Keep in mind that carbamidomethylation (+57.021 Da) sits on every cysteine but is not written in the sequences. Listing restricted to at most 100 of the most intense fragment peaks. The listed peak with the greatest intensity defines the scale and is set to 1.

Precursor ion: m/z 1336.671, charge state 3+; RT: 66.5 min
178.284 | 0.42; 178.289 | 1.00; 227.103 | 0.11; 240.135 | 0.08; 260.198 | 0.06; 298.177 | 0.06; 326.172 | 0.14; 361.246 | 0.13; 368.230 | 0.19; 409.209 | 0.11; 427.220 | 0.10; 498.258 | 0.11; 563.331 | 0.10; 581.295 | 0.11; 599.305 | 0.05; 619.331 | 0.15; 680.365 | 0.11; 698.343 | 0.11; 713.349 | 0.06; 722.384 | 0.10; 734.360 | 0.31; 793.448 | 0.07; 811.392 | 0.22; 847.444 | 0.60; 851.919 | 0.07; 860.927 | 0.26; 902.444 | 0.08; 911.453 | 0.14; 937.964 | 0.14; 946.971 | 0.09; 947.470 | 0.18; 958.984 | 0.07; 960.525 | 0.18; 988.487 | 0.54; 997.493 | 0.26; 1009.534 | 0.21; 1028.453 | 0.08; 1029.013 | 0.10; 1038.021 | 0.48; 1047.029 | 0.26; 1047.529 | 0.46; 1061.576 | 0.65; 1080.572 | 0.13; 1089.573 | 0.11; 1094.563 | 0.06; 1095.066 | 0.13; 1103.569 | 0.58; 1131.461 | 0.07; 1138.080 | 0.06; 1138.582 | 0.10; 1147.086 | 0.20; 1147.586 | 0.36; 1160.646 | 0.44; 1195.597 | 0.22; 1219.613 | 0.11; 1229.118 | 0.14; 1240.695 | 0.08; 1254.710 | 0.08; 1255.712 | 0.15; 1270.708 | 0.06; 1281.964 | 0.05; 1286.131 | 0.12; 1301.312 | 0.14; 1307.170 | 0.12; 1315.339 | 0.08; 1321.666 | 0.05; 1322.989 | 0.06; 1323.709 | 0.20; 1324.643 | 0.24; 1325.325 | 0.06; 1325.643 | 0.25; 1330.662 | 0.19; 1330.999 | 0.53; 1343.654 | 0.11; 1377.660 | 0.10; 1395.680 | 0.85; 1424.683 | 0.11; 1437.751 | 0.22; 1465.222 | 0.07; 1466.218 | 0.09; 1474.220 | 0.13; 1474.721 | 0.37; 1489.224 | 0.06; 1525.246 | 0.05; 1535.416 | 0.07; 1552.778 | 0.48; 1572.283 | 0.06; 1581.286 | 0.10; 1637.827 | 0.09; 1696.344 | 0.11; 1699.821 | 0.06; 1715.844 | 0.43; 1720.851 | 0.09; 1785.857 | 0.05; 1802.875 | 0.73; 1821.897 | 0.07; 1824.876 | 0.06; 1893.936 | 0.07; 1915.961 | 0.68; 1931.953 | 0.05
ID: PAAKPQETSVADEAPEVTATVISYDNYVTILDEETLK
Assignment confidence: 0.99
Elemental formula: C176H279N41O65
Monoisotopic mass: 4006.9787 Da
Matched intensity: 79%
Backbone bonds with an ion: 27 of 36
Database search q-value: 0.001
From protein: DNA polymerase I (polA, P00582)
Residues: 304-340
Taxon: Escherichia coli
Observed mass: 4006.991 Da
Residues whose order the peaks leave open: P1-A3, P5-E7, T8-V10, P15-E16, L36-K37
Labelled peaks: 227.103 [int(PE)], 240.135 [b3], 260.198 [y2], 326.172 [int(PEV)], 361.246 [y3], 368.230 [b4], 427.220 [int(PEVT)], 498.258 [int(PEVTA)], 599.305 [int(PEVTAT)], 619.331 [y5], 698.343 [b14^2], 722.384 [b7], 734.360 [y6], 811.392 [b16^2], 847.444 [y7], 851.919 [b17-H2O^2], 860.927 [b17^2], 902.444 [b18-H2O^2], 911.453 [b18^2], 937.964 [b19-H2O^2], 946.971 [b19^2], 947.470 [b19^2 13C], 960.525 [y8], 988.487 [b20-H2O^2], 997.493 [b20^2], 1009.534 [b10], 1038.021 [b21-H2O^2], 1047.029 [b21^2], 1047.529 [b21^2 13C], 1061.576 [y9], 1080.572 [b11], 1094.563 [b22-H2O^2], 1095.066 [b22-H2O^2 13C], 1103.569 [b22^2], 1138.080 [b23-H2O^2], 1138.582 [b23-NH3^2], 1147.086 [b23^2], 1147.586 [b23^2 13C], 1160.646 [y10], 1195.597 [b12], 1219.613 [b24-H2O^2], 1286.131 [b25^2], 1307.170 [y23^2], 1323.709 [y11], 1324.643 [b13], 1325.643 [b13 13C], 1330.662 [precursor-H2O^3], 1330.999 [precursor-NH3^3], 1377.660 [b14-H2O], 1395.680 [b14], 1424.683 [b27^2], 1437.751 [y12], 1465.222 [b28-H2O^2], 1474.220 [b28^2], 1474.721 [b15-H2O], 1552.778 [y13], 1572.283 [b30-H2O^2], 1581.286 [b30^2], 1637.827 [b31^2], 1699.821 [y31-NH3^2], 1715.844 [y14], 1720.851 [b17], 1785.857 [y15-NH3], 1802.875 [y15], 1821.897 [b18], 1915.961 [y16]

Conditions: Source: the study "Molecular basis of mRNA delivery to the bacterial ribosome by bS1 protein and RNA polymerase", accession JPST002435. Organism of origin: Escherichia coli. Sample details: fraction: peptide SEC fraction 5. Proteins were proteolysed with trypsin. Instrument: Orbitrap Fusion Lumos; fragmentation: HCD.